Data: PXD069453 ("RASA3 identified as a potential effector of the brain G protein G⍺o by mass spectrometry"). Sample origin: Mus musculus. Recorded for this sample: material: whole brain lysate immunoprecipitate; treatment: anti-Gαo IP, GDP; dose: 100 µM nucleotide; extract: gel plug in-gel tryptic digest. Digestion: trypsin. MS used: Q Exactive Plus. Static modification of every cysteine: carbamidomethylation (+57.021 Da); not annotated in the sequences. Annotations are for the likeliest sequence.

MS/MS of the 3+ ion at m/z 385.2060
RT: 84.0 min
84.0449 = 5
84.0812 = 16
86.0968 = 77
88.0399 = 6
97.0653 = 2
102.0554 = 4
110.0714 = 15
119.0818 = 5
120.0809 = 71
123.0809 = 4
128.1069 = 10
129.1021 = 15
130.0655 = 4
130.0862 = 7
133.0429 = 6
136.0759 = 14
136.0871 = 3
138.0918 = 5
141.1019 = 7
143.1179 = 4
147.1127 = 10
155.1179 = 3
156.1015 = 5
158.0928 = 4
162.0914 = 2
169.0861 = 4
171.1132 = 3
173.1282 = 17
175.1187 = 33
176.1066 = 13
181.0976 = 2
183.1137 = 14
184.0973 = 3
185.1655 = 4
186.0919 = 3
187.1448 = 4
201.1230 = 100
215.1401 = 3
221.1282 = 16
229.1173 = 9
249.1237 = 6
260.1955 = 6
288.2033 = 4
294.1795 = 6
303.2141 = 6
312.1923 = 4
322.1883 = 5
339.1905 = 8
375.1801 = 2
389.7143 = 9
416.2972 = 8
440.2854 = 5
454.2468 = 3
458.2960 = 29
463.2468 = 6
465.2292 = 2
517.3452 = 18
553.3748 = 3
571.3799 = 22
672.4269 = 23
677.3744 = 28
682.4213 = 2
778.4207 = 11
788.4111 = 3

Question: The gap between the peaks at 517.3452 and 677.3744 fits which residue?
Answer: It works out to 160.0292, which fits cysteine (C) with carbamidomethylation (residue mass 160.0306).

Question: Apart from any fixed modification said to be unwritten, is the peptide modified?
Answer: Modifications to report: none.

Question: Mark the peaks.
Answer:
175.1187: y1 +R
303.2141: y2 +K
416.2972: y3 +I
517.3452: y4 +T
677.3744: y5 +C
339.1905: y5++
778.4207: y6 +T
389.7143: y6++
463.2468: y7++ +F
229.1173: b2 +DL
158.0928: y1-NH3
454.2468: y7-H2O++
88.0399: a1
201.1230: a2
187.1448: int. TI-CO
215.1401: int. TI
221.1282: int. FT-CO
249.1237: int. FT
84.0812: Imm-K-NH3
86.0968: Imm-L/I
120.0809: Imm-F
133.0429: Imm-C(cam)

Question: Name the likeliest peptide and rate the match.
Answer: DLFTCTIKR - very high

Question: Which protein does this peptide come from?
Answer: Cullin-associated NEDD8-dissociated protein 1 (Cand1, Q6ZQ38), residues 567 to 575.